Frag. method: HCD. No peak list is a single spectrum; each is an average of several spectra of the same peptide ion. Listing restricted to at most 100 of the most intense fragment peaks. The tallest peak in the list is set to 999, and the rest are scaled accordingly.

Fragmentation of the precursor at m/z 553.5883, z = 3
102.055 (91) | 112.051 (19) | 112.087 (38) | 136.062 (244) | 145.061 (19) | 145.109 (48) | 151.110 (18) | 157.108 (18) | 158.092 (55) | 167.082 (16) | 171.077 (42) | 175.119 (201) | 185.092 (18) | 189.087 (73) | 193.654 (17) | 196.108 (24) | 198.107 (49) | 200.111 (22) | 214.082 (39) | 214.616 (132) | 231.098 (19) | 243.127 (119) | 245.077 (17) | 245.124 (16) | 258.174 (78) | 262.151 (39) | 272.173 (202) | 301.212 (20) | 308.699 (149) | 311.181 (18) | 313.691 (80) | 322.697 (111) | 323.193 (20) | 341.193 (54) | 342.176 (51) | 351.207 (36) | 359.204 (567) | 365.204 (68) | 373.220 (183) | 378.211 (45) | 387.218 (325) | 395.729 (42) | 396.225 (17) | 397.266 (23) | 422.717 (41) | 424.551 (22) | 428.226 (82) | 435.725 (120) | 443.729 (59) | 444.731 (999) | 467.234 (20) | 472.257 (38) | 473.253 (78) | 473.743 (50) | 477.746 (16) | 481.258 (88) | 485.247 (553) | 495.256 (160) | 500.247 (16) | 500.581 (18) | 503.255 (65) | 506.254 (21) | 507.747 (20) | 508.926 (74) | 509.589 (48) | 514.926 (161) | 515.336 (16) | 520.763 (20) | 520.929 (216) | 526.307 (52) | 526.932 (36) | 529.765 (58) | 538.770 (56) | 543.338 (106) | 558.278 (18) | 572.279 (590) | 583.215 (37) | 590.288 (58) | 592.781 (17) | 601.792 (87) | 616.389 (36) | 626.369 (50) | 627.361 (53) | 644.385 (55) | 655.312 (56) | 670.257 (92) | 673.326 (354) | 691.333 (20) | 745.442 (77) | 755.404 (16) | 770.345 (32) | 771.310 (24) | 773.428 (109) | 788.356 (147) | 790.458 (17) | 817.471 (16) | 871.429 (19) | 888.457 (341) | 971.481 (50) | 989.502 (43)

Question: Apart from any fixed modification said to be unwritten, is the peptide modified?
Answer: Yes. Modification entry: an iTRAQ 4-plex tag on the N-terminus and phosphorylation on S10.

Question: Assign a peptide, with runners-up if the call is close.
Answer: (+144.10)-RLETEDTSGS(+79.97)PSR (0.99)

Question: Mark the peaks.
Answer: {"imm(E)": 102.055, "imm(R-NH3)": 112.087, "internal SG": 145.061, "intact tag": 145.109, "b1^2": 151.110, "y1-H2O": 157.108, "y1-NH3": 158.092, "internal PS-H2O": 167.082, "internal TS-H2O": 171.077, "y1": 175.119, "internal PS": 185.092, "internal TS": 189.087, "y4-H3PO4^2": 214.616, "internal ET": 231.098, "y5-H3PO4^2": 243.127, "internal ED": 245.077, "y2-NH3": 245.124, "y2": 262.151, "b3^2": 272.173, "b1": 301.212, "b4-H2O^2": 313.691, "b4^2": 322.697, "b4^2+i": 323.193, "y3-H2O": 341.193, "y3-NH3": 342.176, "y3": 359.204, "b5-H2O^2": 378.211, "b5^2": 387.218, "b2-NH3": 397.266, "y4-H3PO4": 428.226, "b6-H2O^2": 435.725, "b6^2": 444.731, "y5-H3PO4": 485.247, "b7^2": 495.256, "p-H3PO4^3": 520.929, "b3-NH3": 526.307, "b8-H2O^2": 529.765, "b8^2": 538.770, "b3": 543.338, "b9-H2O^2": 558.278, "y6-H3PO4": 572.279, "b10-H3PO4^2": 601.792, "a4": 616.389, "b4-H2O": 626.369, "b4-NH3": 627.361, "b4": 644.385, "y6": 670.257, "y7-H3PO4": 673.326, "a5": 745.442, "y7": 771.310, "b5": 773.428, "y8-H3PO4": 788.356, "b6-NH3": 871.429, "b6": 888.457, "b7": 989.502}

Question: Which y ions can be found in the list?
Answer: y1, y2, y3, y6 and y7.